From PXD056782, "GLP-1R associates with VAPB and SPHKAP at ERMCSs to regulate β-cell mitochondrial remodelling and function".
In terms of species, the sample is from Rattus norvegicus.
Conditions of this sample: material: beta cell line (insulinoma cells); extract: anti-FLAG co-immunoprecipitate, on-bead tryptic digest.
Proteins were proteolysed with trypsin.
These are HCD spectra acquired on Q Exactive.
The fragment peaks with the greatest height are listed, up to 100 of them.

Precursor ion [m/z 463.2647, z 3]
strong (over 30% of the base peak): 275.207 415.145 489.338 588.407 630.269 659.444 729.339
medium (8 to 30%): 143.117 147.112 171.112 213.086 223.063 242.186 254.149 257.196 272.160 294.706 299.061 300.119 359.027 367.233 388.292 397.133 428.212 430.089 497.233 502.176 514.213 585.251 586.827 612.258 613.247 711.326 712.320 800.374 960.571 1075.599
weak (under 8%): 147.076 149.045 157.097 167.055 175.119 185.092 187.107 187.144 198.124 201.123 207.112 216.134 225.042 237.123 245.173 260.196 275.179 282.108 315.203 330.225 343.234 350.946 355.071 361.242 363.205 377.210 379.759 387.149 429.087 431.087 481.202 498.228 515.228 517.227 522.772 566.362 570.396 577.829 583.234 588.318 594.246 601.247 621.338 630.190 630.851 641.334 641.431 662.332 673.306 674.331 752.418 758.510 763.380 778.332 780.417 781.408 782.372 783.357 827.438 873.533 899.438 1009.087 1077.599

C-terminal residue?
Lysine [K].

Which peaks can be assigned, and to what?
143.12 = int. VA-CO; 147.11 = y1; 157.10 = b3^2; 171.11 = int. VA; 185.09 = int. SP; 198.12 = b2-H2O; 201.12 = int. VT; 213.09 = int. PD; 216.13 = b2; 242.19 = int. LK; 245.17 = y4^2; 254.15 = int. AVT-H2O; 257.20 = y2-H2O; 272.16 = int. AVT; 275.21 = y2; 282.11 = int. SPD-H2O; 294.71 = y5^2; 300.12 = int. SPD; 330.23 = y6^2; 343.23 = int. TLK; 379.76 = y7^2; 387.15 = int. SPDS; 388.29 = y3; 415.15 = int. PDSD; 428.21 = b4; 489.34 = y4; 497.23 = b5-H2O; 514.21 = int. PDSDV; 570.40 = y5-H2O; 585.25 = int. PDSDVA; 586.83 = y11^2; 588.41 = y5; 612.26 = b6-H2O; 613.25 = b6-NH3; 621.34 = b12^2; 630.27 = b6; 641.43 = y6-H2O; 659.44 = y6; 711.33 = b7-H2O; 729.34 = b7; 758.51 = y7; 782.37 = b8-H2O; 783.36 = b8-NH3; 800.37 = b8; 873.53 = y8; 899.44 = b9; 960.57 = y9; 1075.60 = y10

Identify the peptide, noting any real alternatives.
KSPDSDVAVTLKK
Reliability: near certain

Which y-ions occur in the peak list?
y1, y2, y3, y4, y5, y6, y7, y8, y9, y10 and y11.

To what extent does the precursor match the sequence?
Theory gives m/z 463.2646; the error is then +0.3 ppm.